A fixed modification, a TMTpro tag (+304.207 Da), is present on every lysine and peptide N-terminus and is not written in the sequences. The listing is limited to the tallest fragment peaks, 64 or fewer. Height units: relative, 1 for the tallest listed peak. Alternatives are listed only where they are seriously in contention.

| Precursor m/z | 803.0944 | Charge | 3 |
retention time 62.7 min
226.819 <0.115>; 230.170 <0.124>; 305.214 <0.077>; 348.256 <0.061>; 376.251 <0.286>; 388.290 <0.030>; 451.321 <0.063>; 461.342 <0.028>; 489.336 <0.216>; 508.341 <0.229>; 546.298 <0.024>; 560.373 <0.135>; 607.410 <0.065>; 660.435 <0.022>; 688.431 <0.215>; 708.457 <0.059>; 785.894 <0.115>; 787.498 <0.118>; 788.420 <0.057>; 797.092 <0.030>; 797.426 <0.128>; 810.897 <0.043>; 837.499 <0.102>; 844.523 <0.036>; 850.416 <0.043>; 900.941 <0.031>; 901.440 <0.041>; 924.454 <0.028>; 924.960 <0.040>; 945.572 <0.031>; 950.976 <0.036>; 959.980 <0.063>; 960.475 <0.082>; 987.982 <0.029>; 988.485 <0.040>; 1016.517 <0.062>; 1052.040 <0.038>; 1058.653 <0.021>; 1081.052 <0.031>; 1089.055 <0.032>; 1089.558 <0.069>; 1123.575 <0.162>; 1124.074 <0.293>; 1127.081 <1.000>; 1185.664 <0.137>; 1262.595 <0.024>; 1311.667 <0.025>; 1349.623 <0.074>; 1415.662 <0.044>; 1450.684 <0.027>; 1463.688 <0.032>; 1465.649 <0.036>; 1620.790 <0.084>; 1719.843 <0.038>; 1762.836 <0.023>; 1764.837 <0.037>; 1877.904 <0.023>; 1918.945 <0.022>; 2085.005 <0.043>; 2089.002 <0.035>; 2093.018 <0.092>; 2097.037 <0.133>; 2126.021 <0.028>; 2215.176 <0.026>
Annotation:
* 305.21 = whole tag
* 348.26 = a1
* 376.25 = b1
* 451.32 = y1
* 461.34 = a2
* 489.34 = b2
* 508.34 = y2
* 560.37 = b3
* 607.41 = y3
* 660.44 = a4
* 688.43 = b4
* 708.46 = y4
* 787.50 = b5
* 797.09 = p-H2O+++
* 797.43 = p-NH3+++
* 810.90 = y13++
* 837.50 = y5
* 844.52 = b6
* 924.45 = y15++
* 924.96 = y15++ isotope
* 945.57 = b7
* 950.98 = y16-H2O++
* 959.98 = y16++
* 960.48 = y16++ isotope
* 1016.52 = y17++
* 1058.65 = b8
* 1262.60 = y9
* 1349.62 = y10
* 1620.79 = y13
* 1719.84 = y14
* 1918.95 = y16
Ranking:
#1 AIAQVGTISANSDETVGK and a potassium ion in place of a proton (+37.956 Da), position not fixed by the fragments [very likely]
Observed mass: 2406.261 Da

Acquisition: Digestion enzyme: trypsin. Analysis was carried out on Orbitrap Fusion Lumos.